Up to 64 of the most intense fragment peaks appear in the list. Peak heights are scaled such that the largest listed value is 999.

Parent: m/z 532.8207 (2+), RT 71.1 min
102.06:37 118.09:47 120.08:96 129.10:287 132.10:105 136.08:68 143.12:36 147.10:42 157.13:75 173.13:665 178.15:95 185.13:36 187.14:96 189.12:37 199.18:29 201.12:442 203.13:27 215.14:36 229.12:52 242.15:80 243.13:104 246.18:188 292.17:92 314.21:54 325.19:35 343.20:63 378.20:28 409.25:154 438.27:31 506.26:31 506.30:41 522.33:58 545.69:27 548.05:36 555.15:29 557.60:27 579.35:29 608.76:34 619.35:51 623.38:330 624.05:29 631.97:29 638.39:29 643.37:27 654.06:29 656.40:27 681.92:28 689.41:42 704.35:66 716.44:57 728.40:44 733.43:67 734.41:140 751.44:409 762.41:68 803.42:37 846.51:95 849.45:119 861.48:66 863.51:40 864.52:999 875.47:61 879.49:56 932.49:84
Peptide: SLLQTLYKV [99%]
Elemental formula: C50H85N11O14 | Mass error: -0.8 ppm | Share of listed intensity explained: 66% | Backbone bonds with an ion: 7 of 8 | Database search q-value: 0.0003 | Protein: Ran GTPase-activating protein 1 (RANGAP1, P46060) | Species: Homo sapiens | Precursor neutral mass: 1063.627 Da | Stretches of unproven order: S1-L2
Annotation:
ion	m/z
y(1)	118.09
Imm-Y	136.08
a(2)	173.13
TL-CO internal	187.14
b(2)	201.12
TL internal	215.14
LQ internal	242.15
y(2)	246.18
YK internal	292.17
b(3)	314.21
LQT-H2O internal	325.19
LQT internal	343.20
TLY internal	378.20
y(3)	409.25
QTLY internal	506.26
TLYK internal	506.30
y(4)	522.33
y(5)	623.38
b(6)-H2O	638.39
b(6)	656.40
y(6)-H2O	733.43
y(6)-NH3	734.41
y(6)	751.44
y(7)-H2O	846.51
y(7)	864.52

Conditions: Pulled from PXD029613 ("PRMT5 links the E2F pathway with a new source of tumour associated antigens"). The sample comes from Homo sapiens. The sample: strain: HCT116; material: colon cancer cells. Keep in mind that nobody digested this sample with a protease before measuring it. Which instrument? Orbitrap Fusion Lumos.